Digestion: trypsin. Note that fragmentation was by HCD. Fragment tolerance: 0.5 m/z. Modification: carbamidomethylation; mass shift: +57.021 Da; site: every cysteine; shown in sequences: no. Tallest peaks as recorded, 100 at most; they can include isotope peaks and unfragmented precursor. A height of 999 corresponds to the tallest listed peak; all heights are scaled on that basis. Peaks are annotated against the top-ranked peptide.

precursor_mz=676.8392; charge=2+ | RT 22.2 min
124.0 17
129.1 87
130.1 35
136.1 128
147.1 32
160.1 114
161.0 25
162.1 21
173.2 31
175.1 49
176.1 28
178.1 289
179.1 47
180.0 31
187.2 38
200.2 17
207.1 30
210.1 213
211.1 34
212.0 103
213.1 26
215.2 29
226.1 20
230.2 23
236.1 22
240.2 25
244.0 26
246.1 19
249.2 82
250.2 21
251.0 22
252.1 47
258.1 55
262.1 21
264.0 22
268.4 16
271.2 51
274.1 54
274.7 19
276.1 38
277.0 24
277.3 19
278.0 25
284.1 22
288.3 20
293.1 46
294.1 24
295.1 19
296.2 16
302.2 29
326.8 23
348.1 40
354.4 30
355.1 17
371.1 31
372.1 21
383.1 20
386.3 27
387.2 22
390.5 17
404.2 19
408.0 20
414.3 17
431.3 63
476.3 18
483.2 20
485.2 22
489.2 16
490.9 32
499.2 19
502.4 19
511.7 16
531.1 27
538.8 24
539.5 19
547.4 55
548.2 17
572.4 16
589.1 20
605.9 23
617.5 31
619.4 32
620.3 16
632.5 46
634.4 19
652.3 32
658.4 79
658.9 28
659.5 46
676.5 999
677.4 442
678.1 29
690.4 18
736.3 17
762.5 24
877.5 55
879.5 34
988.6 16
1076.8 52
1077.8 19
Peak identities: 147.1 y1 +K, 276.1 y2 +E, 404.2 y3 +Q, 634.4 y5 +ET, 762.5 y6 +K, 877.5 y7 +D, 1076.8 y9 +AQ, 348.1 b3 +IYA, 476.3 b4 +Q, 129.1 y1-H2O, 386.3 y3-H2O, 988.6 y8-NH3, 249.2 a2, 136.1 imm. Y
Proposed sequence: IYAQDKETQEK (prob. 0.99)
Mods: none; Formula: C58H93N15O22; Mass error: +1.4 ppm; Share of listed intensity explained: 13%; Bond coverage: 8 of 10; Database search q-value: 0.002; Cleavage: one end was not made by the enzyme; Stretches of unproven order: I1-Y2, E7-T8